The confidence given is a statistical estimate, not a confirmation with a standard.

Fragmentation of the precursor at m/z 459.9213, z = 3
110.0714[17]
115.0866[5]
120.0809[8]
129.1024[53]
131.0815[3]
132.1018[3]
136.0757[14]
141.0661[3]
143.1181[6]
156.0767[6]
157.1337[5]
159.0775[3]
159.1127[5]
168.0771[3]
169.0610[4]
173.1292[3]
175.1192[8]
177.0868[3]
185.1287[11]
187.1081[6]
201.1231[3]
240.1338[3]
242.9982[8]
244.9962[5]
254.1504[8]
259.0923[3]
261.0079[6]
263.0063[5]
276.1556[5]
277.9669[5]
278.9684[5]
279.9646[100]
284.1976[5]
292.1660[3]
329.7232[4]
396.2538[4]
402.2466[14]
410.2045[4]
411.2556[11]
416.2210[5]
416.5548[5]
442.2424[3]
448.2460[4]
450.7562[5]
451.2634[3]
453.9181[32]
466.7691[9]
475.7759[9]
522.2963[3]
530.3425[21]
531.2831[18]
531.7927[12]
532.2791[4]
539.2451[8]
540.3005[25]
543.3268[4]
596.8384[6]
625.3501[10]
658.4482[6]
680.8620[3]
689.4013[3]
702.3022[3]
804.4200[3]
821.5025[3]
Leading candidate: QGIEEYKKGRGL (secure)
Modifications: none
Precursor error: +0.6 ppm
Intensity explained: 31%
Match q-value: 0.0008
Source protein: Cytoplasmic dynein 1 light intermediate chain 1 (DYNC1LI1, Q9Y6G9)
Position in protein: 88-99
Peak labels: 132.1018 = y1, 136.0757 = imm(Y), 168.0771 = b2-H2O, 169.0610 = b2-NH3, 329.7232 = y6++, 402.2466 = y4, 410.2045 = b4-H2O, 411.2556 = y7++, 453.9181 = precursor-H2O+++, 466.7691 = y8-H2O++, 475.7759 = y8++, 530.3425 = y5, 539.2451 = b5-H2O, 540.3005 = y9++, 596.8384 = y10++, 625.3501 = y11++, 821.5025 = y7

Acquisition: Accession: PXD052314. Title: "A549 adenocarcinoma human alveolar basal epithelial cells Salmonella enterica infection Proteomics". Organisms in this study: Escherichia coli and Homo sapiens. Conditions of this sample: strain: A549; material: cells. Digestion: none; peptides measured without protease treatment. The mass spectrometer used was Orbitrap Exploris 480, with HCD as the fragmentation method.